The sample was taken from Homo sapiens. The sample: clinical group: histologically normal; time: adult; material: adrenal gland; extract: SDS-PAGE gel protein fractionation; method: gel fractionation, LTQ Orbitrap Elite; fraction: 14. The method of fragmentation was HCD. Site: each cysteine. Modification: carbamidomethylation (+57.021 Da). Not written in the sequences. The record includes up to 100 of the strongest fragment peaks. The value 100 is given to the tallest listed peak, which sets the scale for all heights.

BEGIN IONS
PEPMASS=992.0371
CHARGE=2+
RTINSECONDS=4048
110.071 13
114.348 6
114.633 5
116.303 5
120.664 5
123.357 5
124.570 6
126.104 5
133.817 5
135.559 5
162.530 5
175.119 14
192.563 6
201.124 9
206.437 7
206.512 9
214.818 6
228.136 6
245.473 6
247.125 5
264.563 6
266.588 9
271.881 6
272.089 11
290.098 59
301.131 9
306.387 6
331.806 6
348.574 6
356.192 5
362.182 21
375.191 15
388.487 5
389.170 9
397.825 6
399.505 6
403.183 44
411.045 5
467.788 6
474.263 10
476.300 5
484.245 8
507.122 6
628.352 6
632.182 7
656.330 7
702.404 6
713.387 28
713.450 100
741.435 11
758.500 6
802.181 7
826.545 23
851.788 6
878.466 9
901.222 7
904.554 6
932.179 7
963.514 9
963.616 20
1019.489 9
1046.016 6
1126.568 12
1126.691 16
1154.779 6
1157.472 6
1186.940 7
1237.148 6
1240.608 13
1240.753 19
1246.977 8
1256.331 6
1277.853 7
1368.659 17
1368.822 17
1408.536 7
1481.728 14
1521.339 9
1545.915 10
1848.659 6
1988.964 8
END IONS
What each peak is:
ion	m/z
y1	175.119
b3	290.098
b4	403.183
b3-H2O	272.089
b5-H2O	484.245
a4	375.191
Imm-H	110.071
Top hit: SSDLVLQNYHIPAGTLVR
Probability: 0.60
Precursor neutral mass: 1982.060 Da